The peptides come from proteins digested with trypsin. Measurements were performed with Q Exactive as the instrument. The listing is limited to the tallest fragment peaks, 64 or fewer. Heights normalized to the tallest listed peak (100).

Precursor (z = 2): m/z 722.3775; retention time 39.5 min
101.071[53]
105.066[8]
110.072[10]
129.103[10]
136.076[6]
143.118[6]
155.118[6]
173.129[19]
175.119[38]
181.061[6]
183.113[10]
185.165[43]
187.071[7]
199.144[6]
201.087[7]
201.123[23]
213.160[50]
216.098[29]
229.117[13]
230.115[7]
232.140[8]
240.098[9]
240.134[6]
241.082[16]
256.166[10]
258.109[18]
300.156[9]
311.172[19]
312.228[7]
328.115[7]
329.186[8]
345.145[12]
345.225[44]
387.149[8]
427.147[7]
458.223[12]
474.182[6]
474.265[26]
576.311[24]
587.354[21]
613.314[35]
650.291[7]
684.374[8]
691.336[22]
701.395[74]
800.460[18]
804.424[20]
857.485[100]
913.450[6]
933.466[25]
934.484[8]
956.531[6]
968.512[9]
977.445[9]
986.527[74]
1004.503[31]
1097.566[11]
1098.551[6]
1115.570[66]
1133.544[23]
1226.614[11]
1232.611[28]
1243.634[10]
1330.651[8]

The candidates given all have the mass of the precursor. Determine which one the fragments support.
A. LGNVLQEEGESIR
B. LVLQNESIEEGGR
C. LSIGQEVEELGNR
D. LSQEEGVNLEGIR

D fits best.

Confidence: 0.99
Peak identities: y(8) 857.485, y(9) 986.527, y(6) 701.395, y(10) 1115.570, imm. Q 101.071, y(3) 345.225, y(1) 175.119, y(11)-18(2+) 613.314, int(SQ) 216.098, y(4) 474.265, b(2) 201.123, y(5) 587.354, a(2) 173.129, b(3)-18 311.172, y(7) 800.460, int(QE) 258.109, b(4) 458.223, y(10)-18 1097.566, y(11)-17 1226.614, y(11) 1243.634, b(2)-18 183.113, int(LEG) 300.156, y(9)-18 968.512, int(QE-18) 240.098, y(12) 1330.651, int(QEE) 387.149, b(3) 329.186, y(6)-17 684.374, int(QE-28) 230.115, int(EG) 187.071, y(10)-17 1098.551, int(SQEE) 474.182